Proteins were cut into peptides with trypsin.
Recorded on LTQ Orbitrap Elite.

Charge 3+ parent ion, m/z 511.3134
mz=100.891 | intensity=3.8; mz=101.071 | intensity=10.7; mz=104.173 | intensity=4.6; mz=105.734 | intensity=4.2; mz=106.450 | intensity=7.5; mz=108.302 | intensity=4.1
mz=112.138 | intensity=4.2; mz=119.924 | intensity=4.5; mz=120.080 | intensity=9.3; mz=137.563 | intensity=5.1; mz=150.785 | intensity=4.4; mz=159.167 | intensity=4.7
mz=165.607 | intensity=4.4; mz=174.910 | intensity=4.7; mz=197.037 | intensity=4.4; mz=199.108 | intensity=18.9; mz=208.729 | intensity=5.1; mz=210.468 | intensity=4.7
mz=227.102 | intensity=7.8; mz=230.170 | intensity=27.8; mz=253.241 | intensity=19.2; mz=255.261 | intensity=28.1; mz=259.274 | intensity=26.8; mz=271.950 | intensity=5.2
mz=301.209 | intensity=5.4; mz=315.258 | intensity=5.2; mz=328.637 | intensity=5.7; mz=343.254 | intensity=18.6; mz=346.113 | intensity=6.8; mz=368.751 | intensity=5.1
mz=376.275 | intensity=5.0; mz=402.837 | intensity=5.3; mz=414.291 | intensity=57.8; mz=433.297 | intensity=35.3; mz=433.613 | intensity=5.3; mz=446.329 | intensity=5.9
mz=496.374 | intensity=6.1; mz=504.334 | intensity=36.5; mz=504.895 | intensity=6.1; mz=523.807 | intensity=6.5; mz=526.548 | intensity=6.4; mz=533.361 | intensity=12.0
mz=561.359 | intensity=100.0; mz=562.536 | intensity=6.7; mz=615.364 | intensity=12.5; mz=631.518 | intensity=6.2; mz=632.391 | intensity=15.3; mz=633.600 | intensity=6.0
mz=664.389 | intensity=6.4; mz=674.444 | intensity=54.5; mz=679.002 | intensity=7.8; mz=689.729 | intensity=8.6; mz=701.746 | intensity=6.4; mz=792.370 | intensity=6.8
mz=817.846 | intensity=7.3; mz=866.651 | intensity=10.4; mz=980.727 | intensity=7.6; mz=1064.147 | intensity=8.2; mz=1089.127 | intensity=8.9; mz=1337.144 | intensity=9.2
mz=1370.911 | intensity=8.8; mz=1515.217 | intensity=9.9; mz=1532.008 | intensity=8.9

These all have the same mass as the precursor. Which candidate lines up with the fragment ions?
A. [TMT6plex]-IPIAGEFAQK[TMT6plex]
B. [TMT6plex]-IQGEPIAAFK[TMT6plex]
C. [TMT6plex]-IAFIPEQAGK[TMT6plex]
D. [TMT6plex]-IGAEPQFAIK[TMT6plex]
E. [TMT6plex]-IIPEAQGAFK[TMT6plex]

The answer is C. The counts of b and y ions that match are 3 for A, 2 for B, 8 for C, 2 for D and 2 for E.

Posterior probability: 99%
Peaks accounted for:
  376.275 y(1)
  433.297 y(2)
  504.334 y(3)
  632.391 y(4)
  343.254 b(1)
  414.291 b(2)
  561.359 b(3)
  674.444 b(4)
  615.364 y(4)-NH3
  315.258 a(1)
  533.361 a(3)
  199.108 internal PE-CO
  227.102 internal PE
  101.071 immonium Q
  120.080 immonium F
  230.170 tag ion